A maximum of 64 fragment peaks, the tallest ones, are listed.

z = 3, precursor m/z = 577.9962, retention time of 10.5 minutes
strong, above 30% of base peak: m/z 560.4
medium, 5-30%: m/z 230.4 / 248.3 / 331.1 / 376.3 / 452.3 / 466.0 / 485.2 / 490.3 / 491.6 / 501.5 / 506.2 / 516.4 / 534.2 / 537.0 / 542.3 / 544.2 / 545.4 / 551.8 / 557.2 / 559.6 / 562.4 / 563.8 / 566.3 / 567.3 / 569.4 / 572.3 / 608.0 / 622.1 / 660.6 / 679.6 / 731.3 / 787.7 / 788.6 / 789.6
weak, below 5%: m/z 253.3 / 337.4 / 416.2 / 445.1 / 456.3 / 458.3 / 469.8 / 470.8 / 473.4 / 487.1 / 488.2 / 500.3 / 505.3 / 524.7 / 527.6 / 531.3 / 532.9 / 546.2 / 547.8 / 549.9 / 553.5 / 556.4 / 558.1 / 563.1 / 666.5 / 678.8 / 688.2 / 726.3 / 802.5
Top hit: [TMT6plex]-RGTEQEAAK[Acetyl]NK[TMT6plex]
Confidence in the match: very strong
Elemental formula: C67[13C]8H128N20[15N]2O24 | Theoretical neutral mass: 1730.9681 Da | Matched intensity: 22% | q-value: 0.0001 | Precursor neutral mass: 1730.967 Da
Peak annotations: 490.3: y2 | 572.3: precursor-H2O^3 | 622.1: b9^2 | 466.0: b6^2 | 501.5: b7^2 | 537.0: b8^2 | 660.6: y3 | 376.3: y1 | 802.5: y5

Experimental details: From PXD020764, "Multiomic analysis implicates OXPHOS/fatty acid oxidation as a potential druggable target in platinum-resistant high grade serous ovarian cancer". Sample source (organism): Homo sapiens. Conditions of this sample: material: cells; health: high grade serous ovarian cancer; extract: acetyl-lysine peptide enrichment (acetylome); multiplexed conditions: cell line pairs (platinum-sensitive and resistant), carboplatin 8 h, 24 h or vehicle, plus bridge channel. Proteolysis was carried out with trypsin. Mass spectrometer: Orbitrap Fusion. Fragmentation method: CID. Fragments were measured at unit resolution, so match them within 0.5 m/z.